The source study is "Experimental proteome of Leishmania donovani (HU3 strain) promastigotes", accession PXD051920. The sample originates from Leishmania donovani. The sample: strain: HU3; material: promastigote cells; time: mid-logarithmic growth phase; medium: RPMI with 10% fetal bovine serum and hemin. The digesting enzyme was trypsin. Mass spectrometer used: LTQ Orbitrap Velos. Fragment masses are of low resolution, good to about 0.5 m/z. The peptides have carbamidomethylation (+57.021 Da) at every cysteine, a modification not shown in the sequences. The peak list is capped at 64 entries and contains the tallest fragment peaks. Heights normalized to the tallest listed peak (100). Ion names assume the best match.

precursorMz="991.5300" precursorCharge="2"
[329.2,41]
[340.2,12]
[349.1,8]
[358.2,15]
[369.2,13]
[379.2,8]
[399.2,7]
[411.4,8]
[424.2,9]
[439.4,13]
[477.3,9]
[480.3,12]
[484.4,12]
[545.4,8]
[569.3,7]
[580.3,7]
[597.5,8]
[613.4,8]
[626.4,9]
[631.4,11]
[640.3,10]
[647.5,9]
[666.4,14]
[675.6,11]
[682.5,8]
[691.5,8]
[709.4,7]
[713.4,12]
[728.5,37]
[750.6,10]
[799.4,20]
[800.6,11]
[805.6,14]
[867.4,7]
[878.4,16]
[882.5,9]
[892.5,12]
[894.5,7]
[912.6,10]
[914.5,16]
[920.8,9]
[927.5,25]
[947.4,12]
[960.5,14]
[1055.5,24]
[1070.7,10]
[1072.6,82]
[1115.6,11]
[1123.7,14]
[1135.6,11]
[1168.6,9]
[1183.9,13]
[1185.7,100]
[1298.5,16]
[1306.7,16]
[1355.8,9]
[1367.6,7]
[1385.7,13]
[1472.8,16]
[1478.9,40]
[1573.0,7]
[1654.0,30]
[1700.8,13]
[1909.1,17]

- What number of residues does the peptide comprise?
  The peptide has 19 residues.

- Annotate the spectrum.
  1185.7 → y(11)
1072.6 → y(10)
329.2 → y(3)
728.5 → y(7)
1654.0 → b(16)
1055.5 → y(10)-NH3
799.4 → y(8)
1298.5 → y(12)
1472.8 → y(14)
666.4 → b(7)-H2O
1700.8 → y(16)
1385.7 → y(13)
1183.9 → b(11)
892.5 → b(9)-H2O
800.6 → y(8) M+1
1070.7 → b(10)
912.6 → y(9)
882.5 → a(9)
1168.6 → y(11)-NH3
597.5 → b(6)
411.4 → b(4)
613.4 → y(6)
569.3 → a(6)
1367.6 → y(13)-H2O
580.3 → b(6)-NH3
894.5 → y(9)-H2O

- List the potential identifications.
  APIEVSSILCLADNAVGPR (secure)